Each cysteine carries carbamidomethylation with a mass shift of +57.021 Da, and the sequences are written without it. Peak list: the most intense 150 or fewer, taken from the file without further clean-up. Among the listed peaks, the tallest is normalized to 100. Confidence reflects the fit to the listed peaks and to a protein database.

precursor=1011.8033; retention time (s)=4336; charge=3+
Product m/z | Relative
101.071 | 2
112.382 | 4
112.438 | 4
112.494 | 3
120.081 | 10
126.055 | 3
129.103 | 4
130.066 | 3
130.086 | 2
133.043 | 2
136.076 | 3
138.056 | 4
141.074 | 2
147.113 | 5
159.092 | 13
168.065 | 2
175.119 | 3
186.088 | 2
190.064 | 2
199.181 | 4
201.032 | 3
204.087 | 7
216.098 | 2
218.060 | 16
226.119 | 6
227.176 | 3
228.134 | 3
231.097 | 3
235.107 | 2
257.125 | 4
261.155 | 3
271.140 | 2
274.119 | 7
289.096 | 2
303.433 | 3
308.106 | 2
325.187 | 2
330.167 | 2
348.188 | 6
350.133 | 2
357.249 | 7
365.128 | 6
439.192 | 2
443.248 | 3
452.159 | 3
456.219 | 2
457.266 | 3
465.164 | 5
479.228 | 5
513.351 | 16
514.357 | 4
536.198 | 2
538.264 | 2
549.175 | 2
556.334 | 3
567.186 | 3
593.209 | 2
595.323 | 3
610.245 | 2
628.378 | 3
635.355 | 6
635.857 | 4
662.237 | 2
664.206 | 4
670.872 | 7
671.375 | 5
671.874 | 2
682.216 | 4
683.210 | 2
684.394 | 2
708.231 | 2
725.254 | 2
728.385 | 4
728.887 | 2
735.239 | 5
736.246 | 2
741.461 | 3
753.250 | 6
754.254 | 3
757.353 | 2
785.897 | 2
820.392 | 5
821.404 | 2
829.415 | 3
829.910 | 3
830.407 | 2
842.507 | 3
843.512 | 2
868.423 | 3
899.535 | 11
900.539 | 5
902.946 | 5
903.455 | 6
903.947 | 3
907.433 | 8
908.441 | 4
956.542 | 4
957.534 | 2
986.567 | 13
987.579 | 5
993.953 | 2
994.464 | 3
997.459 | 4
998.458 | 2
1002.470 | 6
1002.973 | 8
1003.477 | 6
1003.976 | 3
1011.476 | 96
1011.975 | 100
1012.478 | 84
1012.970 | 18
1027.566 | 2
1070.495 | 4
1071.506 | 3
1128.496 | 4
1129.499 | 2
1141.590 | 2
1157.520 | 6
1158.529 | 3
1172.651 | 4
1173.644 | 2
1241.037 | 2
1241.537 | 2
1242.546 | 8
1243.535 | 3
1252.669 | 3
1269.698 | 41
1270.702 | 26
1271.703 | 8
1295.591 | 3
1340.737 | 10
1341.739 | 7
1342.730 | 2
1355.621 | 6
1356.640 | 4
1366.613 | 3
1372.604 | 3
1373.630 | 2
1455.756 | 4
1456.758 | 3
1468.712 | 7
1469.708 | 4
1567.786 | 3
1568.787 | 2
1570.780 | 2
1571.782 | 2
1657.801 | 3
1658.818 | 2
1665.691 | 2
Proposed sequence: IITEVQQDGQDFTWSQSYSGGNIMSNK
ID confidence: 0.99
Error: +1.9 ppm | Cleavages seen: 13 of 26 | Protein match: Gastrotropin (Fabp6, P51162) | Observed mass: 3032.388 Da | Order not shown by the fragments: T3-E4, Q7-W14, S15-Q16, G20-I23
Assigned peaks:
* 147.113 = y(1)
* 261.155 = y(2)
* 348.188 = y(3)
* 479.228 = y(4)
* 820.392 = y(8)
* 907.433 = y(9)
* 1070.495 = y(10)
* 1157.520 = y(11)
* 1372.604 = y(13)
* 227.176 = b(2)
* 457.266 = b(4)
* 556.334 = b(5)
* 684.394 = b(6)
* 129.103 = y(1)-18
* 130.086 = y(1)-17
* 199.181 = a(2)
* 101.071 = immonium Q
* 120.081 = immonium F
* 136.076 = immonium Y
* 159.092 = immonium W
* 908.441 = y(9) 13C
* 1071.506 = y(10) 13C
* 1158.529 = y(11) 13C

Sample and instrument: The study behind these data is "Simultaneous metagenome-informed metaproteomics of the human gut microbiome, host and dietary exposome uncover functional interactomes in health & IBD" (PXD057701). Species listed for the study: Homo sapiens and Mus musculus. Digestion was done with trypsin. Note that fragmentation was by HCD.